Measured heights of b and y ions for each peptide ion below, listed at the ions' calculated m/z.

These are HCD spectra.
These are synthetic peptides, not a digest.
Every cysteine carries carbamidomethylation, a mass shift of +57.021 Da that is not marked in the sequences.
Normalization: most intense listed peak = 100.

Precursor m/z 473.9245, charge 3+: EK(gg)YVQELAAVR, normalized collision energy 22
175.119 4 y1
208.634 3 y4^2
265.176 8 y5^2
274.187 7 y2
317.663 2 b4^2
345.224 31 y3
372.188 3 b2
381.693 7 b5^2
393.727 3 y7^2
416.262 100 y4
446.214 13 b6^2
502.756 5 b7^2
529.346 40 y5
535.251 3 b3
538.275 2 b8^2
634.320 10 b4
658.388 38 y6
762.378 9 b5
786.447 3 y7
891.421 34 b6
1004.505 1 b7

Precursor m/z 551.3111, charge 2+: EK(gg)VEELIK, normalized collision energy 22
147.113 62 y1
260.197 26 y2
372.188 40 b2
373.281 24 y3
421.716 2 b6^2
471.256 18 b3
486.790 22 y7^2
502.324 25 y4
600.299 4 b4
631.366 59 y5
729.341 3 b5
730.435 100 y6
842.425 11 b6
955.509 21 b7

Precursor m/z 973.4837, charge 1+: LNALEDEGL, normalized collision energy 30
132.102 2 y1
189.123 5 y2
228.134 35 b2
299.171 100 b3
318.166 3 y3
412.255 11 b4
433.193 2 y4
541.298 7 b5
562.235 4 y5
656.325 6 b6
675.320 3 y6
746.357 1 y7
785.368 3 b7
842.389 2 b8

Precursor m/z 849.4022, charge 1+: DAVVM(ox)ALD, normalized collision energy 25
286.140 16 b3
385.208 16 b4
465.201 59 y4
532.244 41 b5
564.270 36 y5
603.281 100 b6
663.338 5 y6
716.365 92 b7

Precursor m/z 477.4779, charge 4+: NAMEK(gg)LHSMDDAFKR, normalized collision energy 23
175.119 1 y1
186.087 11 b2
261.163 5 y4^2
317.128 3 b3
318.677 4 y5^2
369.506 1 y9^3
407.201 2 y10^3
450.282 1 y3
485.227 4 y8^2
487.914 5 y11^3
530.928 17 y12^3
553.756 4 y9^2
574.608 100 y13^3
598.287 26 y14^3
610.298 3 y10^2
693.792 2 b11^2
731.367 5 y11^2
751.373 1 y6
795.888 6 y12^2
801.392 2 b6

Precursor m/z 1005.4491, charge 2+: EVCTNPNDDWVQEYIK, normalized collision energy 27
147.113 6 y1
229.118 7 b2
260.197 11 y2
389.149 14 b3
423.260 16 y3
552.303 12 y4
604.240 5 b5
680.361 15 y5
703.833 15 y11^2
760.854 6 y12^2
779.430 7 y6
965.509 8 y7
1080.536 10 y8
1195.563 9 y9
1309.606 9 y10
1406.659 100 y11
1520.702 20 y12
1621.749 14 y13

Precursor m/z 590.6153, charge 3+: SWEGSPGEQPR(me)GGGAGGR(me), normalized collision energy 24
274.119 33 b2
403.161 8 b3
406.728 3 y9^2
460.183 2 b4
470.757 3 y10^2
547.215 5 b5
563.789 3 y12^2
612.316 79 y13^2
655.832 14 y14^2
684.342 75 y15^2
748.864 100 y16^2